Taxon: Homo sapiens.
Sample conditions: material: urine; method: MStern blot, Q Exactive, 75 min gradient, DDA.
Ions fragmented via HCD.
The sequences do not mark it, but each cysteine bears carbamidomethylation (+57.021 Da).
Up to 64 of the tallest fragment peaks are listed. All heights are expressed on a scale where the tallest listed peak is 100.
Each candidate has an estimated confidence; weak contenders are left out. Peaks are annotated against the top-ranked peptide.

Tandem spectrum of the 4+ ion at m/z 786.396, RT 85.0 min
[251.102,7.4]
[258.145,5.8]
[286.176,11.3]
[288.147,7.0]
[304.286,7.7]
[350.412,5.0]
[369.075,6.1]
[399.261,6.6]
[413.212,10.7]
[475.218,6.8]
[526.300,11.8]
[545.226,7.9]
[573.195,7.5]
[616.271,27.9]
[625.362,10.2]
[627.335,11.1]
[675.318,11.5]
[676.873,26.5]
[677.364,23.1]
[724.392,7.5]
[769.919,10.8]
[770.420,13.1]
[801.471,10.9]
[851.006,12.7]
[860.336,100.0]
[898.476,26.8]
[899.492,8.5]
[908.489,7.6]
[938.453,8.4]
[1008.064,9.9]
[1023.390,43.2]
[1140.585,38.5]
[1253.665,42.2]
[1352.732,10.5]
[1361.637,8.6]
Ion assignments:
  413.21 y3
  526.30 y4
  625.36 y5
  898.48 y7
  1140.59 y9
  1253.67 y10
  627.34 y10++
  1352.73 y11
  676.87 y11++
  769.92 y13++
  258.15 y2-H2O
  899.49 y15-NH3++
  286.18 int. SVV
  399.26 int. LSVV
  573.20 int. PCAED
  770.42 y13++ isotope
Assignment: [Carbamyl]-PEAKRMPCAEDYLSVVLNQLCVLHEK 90%
Modifications: carbamylation on the N-terminus; Chemical formula: C135H220N38O42S3; Bond coverage: 8 of 25; Taxon: Homo sapiens; Stretches of unproven order: P1-L13, S14-V15, N18-Q19, L20-C21, H24-K26